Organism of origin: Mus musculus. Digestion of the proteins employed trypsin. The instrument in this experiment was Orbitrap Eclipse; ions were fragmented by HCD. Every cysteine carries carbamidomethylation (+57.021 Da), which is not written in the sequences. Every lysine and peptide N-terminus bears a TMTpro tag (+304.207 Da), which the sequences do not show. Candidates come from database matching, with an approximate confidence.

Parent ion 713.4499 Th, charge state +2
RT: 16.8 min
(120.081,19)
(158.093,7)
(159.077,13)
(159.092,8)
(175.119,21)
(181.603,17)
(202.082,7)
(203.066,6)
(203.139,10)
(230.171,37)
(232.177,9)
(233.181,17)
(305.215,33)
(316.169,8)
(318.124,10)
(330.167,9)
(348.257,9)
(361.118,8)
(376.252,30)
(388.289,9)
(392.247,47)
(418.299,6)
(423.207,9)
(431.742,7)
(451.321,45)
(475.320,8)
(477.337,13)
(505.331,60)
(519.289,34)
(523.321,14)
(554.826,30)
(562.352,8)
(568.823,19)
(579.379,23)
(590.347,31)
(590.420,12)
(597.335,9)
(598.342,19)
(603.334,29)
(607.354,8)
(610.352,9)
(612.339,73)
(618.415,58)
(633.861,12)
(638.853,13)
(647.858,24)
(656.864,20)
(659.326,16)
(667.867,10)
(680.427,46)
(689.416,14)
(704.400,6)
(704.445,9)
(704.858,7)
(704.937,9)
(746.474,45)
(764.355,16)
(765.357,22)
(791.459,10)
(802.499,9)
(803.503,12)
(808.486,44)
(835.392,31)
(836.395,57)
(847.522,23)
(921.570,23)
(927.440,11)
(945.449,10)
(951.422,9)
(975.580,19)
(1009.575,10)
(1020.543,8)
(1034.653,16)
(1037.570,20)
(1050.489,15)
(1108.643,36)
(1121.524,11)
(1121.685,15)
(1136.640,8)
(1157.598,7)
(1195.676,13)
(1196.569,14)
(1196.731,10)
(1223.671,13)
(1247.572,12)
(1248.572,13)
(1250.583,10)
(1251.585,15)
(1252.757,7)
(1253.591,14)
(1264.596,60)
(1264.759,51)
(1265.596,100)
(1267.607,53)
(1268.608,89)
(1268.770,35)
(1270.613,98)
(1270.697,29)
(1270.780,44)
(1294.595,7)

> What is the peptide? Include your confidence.
SLIQTQK, 99%

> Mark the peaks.
451.321 = y1, 579.379 = y2, 680.427 = y3, 808.486 = y4, 921.570 = y5, 1034.653 = y6, 392.247 = b1, 505.331 = b2, 618.415 = b3, 746.474 = b4, 847.522 = b5, 975.580 = b6, 562.352 = y2-17, 791.459 = y4-17, 477.337 = a2, 590.420 = a3, 704.445 = prec-18^2+, 704.937 = prec-17^2+, 305.215 = whole tag

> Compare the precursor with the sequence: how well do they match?
The error is +0.3 ppm, given a calculated m/z of 713.4497.